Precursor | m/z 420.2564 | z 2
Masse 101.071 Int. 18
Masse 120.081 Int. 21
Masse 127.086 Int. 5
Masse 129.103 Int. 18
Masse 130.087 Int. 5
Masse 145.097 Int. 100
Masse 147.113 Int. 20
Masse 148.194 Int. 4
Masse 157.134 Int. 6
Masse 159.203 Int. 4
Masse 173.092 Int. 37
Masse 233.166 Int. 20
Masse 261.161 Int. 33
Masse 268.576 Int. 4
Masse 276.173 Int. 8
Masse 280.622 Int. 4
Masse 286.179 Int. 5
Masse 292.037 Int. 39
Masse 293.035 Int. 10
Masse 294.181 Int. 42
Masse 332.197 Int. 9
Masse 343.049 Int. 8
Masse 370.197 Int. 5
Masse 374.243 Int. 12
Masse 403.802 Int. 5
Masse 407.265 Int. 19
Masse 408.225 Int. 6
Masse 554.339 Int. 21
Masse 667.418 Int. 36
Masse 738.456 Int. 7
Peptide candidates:
1) TALFIFK [near certain]
Elemental formula: C43H66N8O9
Calculated monoisotopic mass: 838.4953 Da
Error: +3.5 ppm
Intensity explained: 78%
Precursor neutral mass: 838.498 Da
Residues the ladder does not order: none
Fragment ions: 120.08 F immonium; 129.10 y1-H2O; 130.09 y1-NH3; 145.10 a2; 147.11 y1; 173.09 b2; 233.17 int(LF-CO); 261.16 int(LF); 276.17 y2-H2O; 286.18 b3; 294.18 y2; 332.20 int(ALF); 374.24 int(LFI); 407.27 y3; 554.34 y4; 667.42 y5; 738.46 y6

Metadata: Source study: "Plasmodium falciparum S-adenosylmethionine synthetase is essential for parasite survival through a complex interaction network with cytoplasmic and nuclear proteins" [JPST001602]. The sample: organism: Plasmodium falciparum; strain: NF54; extract: streptavidin pull-down of biotinylated proteins; method: nanoLC-MS/MS Orbitrap Exploris 480 DDA positive mode. Enzyme: trypsin. Precursor fragmentation: HCD.